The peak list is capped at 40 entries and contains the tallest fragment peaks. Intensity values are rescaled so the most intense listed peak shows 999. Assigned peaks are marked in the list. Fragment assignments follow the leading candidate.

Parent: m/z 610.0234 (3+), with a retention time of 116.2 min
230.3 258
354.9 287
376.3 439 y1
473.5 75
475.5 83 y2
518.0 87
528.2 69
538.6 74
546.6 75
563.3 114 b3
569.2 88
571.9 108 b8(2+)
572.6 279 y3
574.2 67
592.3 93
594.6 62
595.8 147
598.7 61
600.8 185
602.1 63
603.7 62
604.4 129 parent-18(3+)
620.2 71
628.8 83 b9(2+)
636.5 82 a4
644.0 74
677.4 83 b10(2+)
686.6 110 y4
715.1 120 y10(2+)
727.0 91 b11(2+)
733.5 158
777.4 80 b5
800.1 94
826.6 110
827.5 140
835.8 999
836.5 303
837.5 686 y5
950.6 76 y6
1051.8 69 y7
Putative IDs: {"(+229.16)-GIYTLTLENPVK(+229.16), carrying a sodium ion in place of a proton (+21.982 Da) at an undetermined site": "good"}
Protein: Titin (Ttn, A2ASS6)
Protein positions: 15252-15263
Observed mass: 1827.048 Da

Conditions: The analysed material came from Mus musculus. Experimental condition: strain: Diversity Outbred; material: heart; mixed in run: 10 mice of ages 6, 12 and 18 months, both sexes. Enzyme used for proteolysis: trypsin. The measurements used Orbitrap Fusion as the mass spectrometer and CID for fragmentation. Fragment m/z values are accurate only to about 0.5.